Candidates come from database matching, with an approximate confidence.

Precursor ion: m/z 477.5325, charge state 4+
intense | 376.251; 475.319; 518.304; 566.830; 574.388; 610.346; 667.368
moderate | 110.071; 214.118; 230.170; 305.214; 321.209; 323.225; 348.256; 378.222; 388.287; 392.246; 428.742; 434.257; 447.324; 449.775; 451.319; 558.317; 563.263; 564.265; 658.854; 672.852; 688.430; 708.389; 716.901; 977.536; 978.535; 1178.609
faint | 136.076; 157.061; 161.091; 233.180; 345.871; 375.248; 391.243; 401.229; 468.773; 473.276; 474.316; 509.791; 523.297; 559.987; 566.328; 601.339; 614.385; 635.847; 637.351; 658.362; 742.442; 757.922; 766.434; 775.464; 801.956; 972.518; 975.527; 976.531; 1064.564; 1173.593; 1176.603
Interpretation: [TMTpro]-AVVNSPHRQYK[TMTpro]
Match confidence: 0.99
Modified residues: a TMTpro tag on the N-terminus and a TMTpro tag on K11; Formula: C73[13C]14H141N21[15N]4O22; Precursor error: -1.3 ppm; From protein: Solute carrier family 25 member 32 (SLC25A32, Q9H2D1); Protein positions: 154-164; Organism: Homo sapiens; Order taken from the database: none
Annotation: b2 475.319 | b1 376.251 | y6^2+ 566.830 | y8^2+ 667.368 | b3 574.388 | y7^2+ 610.346 | y5^2+ 518.304 | cleaved tag 305.214 | b4 688.430 | y1 451.319 | y6^3+ 378.222 | a2 447.324 | a1 348.256 | y9^2+ 716.901 | y8-NH3^2+ 658.854 | imm H 110.071 | y4^2+ 449.775 | y6-NH3^2+ 558.317 | VN internal 214.118 | y9-NH3^2+ 708.389 | y5-NH3^2+ 509.791 | y8-H2O^2+ 658.362 | imm Y 136.076 | y3 742.442 | precursor-NH3^4+ 473.276 | y2 614.385 | y5^3+ 345.871 | y10^2+ 766.434 | b5 775.464 | y10-NH3^2+ 757.922 | y7-H2O^2+ 601.339

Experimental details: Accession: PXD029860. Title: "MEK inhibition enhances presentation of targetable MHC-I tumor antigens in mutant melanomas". The sample originates from Homo sapiens. MHC-I peptide immunoprecipitation from melanoma cell lines treated with MEK inhibitors (binimetinib or trametinib), multiplexed quantitative LC-MS/MS on Orbitrap Q Exactive HF-X or Orbitrap Exploris 480. Sample conditions: strain: SK-MEL-28; material: melanoma cells. Peptides were produced with trypsin as the protease. The mass spectrometer used was Orbitrap Exploris 480, with HCD as the fragmentation method.